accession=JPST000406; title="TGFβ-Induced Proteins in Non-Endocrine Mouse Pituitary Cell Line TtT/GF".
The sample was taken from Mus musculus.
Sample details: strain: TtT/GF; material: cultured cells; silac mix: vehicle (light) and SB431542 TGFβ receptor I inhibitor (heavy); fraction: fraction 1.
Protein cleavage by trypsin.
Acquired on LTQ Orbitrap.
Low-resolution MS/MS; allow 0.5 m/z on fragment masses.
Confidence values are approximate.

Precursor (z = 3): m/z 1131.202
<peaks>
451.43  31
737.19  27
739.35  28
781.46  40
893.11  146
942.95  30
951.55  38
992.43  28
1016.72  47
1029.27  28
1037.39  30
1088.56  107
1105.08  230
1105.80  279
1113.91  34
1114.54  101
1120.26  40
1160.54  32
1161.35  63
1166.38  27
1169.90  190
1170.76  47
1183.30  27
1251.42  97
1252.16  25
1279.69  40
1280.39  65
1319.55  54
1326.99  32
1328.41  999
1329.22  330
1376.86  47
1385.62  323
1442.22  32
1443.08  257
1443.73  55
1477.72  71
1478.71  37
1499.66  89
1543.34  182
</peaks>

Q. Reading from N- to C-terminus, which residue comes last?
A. Arginine, i.e. R.

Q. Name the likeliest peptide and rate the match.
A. C[+57.0215]FSIDNPGYEPEVVAVHPGGDTVAVGGTDGNVR[+6.0201] (0.99)

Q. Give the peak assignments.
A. 451.43 y(4), 739.35 y(16)++, 781.46 y(8), 893.11 y(19)++, 951.55 y(10), 992.43 y(21)++, 1037.39 b(9)-NH3, 1105.08 y(23)++, 1166.38 b(10)-NH3, 1169.90 y(24)++, 1183.30 b(10), 1251.42 y(25)++, 1279.69 y(26)++, 1328.41 y(27)++, 1385.62 y(28)++, 1443.08 y(29)++, 1477.72 y(16), 1478.71 y(16) iso1, 1499.66 b(30)++ or y(30)++

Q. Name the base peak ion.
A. You are looking at y(27)++ at m/z 1328.41, which corresponds to the last 27 residues (PGYEPEVVAVHPGGDTVAVGGTDGNVR), charge 2+.

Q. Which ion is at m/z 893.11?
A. m/z 893.11: y(19)++, the last 19 residues (AVHPGGDTVAVGGTDGNVR), charge 2+.